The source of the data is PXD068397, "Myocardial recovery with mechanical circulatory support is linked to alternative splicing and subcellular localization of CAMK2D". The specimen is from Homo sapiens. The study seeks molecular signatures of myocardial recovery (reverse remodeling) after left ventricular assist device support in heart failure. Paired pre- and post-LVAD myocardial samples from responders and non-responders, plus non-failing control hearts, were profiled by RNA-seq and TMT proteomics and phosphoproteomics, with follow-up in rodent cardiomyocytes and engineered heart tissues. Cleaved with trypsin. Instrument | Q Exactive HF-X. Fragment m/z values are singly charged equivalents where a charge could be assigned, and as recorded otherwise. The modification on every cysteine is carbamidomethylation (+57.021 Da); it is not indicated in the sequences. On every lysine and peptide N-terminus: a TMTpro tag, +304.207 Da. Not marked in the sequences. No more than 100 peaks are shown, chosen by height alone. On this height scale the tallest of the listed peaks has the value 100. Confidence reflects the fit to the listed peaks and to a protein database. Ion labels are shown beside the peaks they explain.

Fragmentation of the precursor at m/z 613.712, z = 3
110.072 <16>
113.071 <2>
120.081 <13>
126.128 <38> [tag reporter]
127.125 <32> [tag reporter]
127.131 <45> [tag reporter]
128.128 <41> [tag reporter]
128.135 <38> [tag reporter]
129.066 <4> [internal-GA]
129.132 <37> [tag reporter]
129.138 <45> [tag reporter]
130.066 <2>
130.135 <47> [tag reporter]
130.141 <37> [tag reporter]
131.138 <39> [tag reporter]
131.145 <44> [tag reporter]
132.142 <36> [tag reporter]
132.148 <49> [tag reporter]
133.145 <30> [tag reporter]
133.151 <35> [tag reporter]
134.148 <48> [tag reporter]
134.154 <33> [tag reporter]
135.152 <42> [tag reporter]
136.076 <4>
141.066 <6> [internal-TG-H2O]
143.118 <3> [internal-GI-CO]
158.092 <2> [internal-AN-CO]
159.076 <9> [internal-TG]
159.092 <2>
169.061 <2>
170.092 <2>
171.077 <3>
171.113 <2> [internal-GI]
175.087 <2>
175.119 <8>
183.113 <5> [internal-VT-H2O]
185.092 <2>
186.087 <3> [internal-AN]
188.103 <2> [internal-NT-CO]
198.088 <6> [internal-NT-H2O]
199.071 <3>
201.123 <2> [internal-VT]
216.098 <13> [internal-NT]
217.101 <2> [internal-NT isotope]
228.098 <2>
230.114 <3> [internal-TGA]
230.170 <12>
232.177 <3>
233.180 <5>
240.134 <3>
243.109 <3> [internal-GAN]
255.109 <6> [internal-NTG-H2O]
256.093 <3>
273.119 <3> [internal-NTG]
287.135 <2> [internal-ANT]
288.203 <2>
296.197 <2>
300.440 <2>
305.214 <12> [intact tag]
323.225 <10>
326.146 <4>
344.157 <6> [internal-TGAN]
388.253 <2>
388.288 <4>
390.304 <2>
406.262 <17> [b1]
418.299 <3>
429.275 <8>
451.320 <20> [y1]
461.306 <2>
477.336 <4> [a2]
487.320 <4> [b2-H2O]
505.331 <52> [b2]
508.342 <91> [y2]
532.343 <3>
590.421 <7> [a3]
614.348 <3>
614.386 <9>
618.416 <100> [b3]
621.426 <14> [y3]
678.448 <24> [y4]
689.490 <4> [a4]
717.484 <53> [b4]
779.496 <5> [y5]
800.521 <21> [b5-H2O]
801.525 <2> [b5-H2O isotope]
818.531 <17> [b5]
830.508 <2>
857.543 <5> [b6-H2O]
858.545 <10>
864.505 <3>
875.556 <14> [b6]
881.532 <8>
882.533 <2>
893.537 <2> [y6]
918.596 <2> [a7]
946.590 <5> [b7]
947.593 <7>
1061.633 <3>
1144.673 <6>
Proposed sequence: TVIVTGANTGIGK
How sure: confident
Elemental formula: C69[13C]14H145N17[15N]4O24 | Calculated monoisotopic mass: 1838.1122 Da | Explained intensity: 87% | Protein: Retinol dehydrogenase 13 (RDH13, Q8NBN7) | Precursor neutral mass: 1838.114 Da